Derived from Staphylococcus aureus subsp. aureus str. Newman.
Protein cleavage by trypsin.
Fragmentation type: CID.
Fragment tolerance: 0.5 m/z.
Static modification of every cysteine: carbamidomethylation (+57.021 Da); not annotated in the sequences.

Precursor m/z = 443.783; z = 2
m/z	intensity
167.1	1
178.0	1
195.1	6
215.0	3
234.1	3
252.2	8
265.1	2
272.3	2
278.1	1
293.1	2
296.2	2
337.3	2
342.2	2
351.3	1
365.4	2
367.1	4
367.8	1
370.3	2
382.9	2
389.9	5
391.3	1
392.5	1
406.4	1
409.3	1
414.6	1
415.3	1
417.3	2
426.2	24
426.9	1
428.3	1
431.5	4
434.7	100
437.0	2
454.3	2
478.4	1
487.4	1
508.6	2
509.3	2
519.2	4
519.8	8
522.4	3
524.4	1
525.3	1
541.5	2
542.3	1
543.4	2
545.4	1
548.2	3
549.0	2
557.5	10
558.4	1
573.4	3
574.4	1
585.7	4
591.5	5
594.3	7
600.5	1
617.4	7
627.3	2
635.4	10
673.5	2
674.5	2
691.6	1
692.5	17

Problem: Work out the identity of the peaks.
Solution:
ion	m/z
y2	252.2
y5	591.5
y6	692.5
b2	195.1
b5	522.4
b6	635.4
y2-H2O	234.1
y5-H2O	573.4
y6-H2O	674.5
b6-H2O	617.4
prec-H2O^2	434.7

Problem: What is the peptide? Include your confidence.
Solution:
  GHTLLIPK[Label:13C(6)15N(2)] (99%)